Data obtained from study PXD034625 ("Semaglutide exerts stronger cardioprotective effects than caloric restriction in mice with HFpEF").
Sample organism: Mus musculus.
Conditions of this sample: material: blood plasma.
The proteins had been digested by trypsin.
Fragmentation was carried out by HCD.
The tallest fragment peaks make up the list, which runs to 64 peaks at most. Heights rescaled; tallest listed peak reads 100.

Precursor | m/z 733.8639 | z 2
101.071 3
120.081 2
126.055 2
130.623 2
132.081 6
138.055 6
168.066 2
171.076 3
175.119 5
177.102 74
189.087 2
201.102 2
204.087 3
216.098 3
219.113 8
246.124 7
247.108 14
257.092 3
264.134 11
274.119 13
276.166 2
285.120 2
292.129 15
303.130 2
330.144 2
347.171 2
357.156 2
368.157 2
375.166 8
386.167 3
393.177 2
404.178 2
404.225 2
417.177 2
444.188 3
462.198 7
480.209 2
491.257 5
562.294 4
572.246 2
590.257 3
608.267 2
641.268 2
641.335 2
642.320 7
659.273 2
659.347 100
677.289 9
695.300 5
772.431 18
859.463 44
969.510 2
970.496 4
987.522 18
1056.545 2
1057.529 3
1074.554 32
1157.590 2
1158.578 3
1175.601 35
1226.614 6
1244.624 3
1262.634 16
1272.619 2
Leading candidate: [+57.0215]-FSTSQSLPASQTR (0.80)
Measured neutral mass: 1465.713 Da
Fragment matches: [(101.071, "imm(Q)"), (120.081, "imm(F)"), (171.076, "int. ST-H2O"), (175.119, "y1"), (177.102, "a1"), (189.087, "int. ST"), (216.098, "int. SQ"), (264.134, "a2"), (274.119, "b2-H2O"), (276.166, "y2"), (285.120, "int. SQS-H2O"), (292.129, "b2"), (303.130, "int. SQS"), (375.166, "b3-H2O"), (393.177, "b3"), (404.178, "int. STSQ"), (404.225, "y3"), (462.198, "b4-H2O"), (480.209, "b4"), (491.257, "y4"), (562.294, "y5"), (590.257, "b5-H2O"), (608.267, "b5"), (641.335, "y6-H2O"), (642.320, "y6-NH3"), (659.347, "y6"), (677.289, "b6-H2O"), (695.300, "b6"), (772.431, "y7"), (859.463, "y8"), (969.510, "y9-H2O"), (970.496, "y9-NH3"), (987.522, "y9"), (1056.545, "y10-H2O"), (1057.529, "y10-NH3"), (1074.554, "y10"), (1157.590, "y11-H2O"), (1158.578, "y11-NH3"), (1175.601, "y11"), (1244.624, "y12-H2O"), (1262.634, "y12")]